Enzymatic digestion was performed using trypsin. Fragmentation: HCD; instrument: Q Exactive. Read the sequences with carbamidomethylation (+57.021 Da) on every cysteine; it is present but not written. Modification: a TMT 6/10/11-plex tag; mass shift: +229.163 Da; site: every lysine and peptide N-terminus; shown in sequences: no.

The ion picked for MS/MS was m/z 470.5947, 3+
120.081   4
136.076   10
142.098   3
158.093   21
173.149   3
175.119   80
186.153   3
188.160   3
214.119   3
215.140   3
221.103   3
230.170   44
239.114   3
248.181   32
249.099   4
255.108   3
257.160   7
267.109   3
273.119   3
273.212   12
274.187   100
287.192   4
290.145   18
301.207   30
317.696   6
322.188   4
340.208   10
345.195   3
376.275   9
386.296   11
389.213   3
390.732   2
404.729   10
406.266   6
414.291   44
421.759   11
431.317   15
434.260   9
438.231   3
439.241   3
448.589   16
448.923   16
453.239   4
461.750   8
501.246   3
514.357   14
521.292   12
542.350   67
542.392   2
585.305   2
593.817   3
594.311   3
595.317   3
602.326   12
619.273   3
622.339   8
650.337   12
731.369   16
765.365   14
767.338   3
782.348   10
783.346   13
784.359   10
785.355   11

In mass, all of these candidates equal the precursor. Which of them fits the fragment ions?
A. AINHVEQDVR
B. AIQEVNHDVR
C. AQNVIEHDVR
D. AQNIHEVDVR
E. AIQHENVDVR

E (AIQHENVDVR).

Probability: 99%
Peaks accounted for: 158.093 = y1-NH3, 175.119 = y1, 214.119 = int NV, 230.170 = whole tag, 239.114 = int HE-CO, 249.099 = int HE-H2O, 257.160 = y2-NH3, 267.109 = int HE, 273.212 = a1, 274.187 = y2, 290.145 = y7(3+), 301.207 = b1, 340.208 = b4(2+), 386.296 = a2, 389.213 = y3, 404.729 = b5(2+), 414.291 = b2, 453.239 = b6-NH3(2+), 461.750 = b6(2+), 514.357 = a3, 542.350 = b3, 585.305 = y5-NH3, 602.326 = y5, 731.369 = y6